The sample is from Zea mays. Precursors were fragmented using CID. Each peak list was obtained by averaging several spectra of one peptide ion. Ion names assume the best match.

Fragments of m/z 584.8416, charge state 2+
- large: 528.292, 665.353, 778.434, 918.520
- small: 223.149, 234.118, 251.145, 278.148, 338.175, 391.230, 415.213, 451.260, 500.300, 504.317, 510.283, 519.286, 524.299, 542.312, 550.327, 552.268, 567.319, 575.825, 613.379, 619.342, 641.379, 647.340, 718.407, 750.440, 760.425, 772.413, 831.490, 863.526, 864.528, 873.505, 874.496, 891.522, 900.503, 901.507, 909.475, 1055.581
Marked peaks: 223.149 a2, 251.145 b2, 278.148 y2, 338.175 b3, 391.230 y3, 415.213 internal SLVD, 451.260 b4, 504.317 y4, 519.286 y9-H2O++, 528.292 y9++, 550.327 b5, 575.825 precursor-H2O++, 619.342 y5, 647.340 b6-H2O, 665.353 b6, 718.407 y6, 750.440 a7, 760.425 b7-H2O, 778.434 b7, 831.490 y7, 863.526 a8, 873.505 b8-H2O, 874.496 b8-H2O iso1, 891.522 b8, 900.503 y8-H2O, 901.507 y8-NH3, 918.520 y8, 1055.581 y9
Candidate: IHSLVDLLMK
Certainty: 99%
Lower-ranked matches: none
Theoretical neutral mass: 1167.6686 Da; Matched intensity: 87%; Cleavages seen: 8 of 9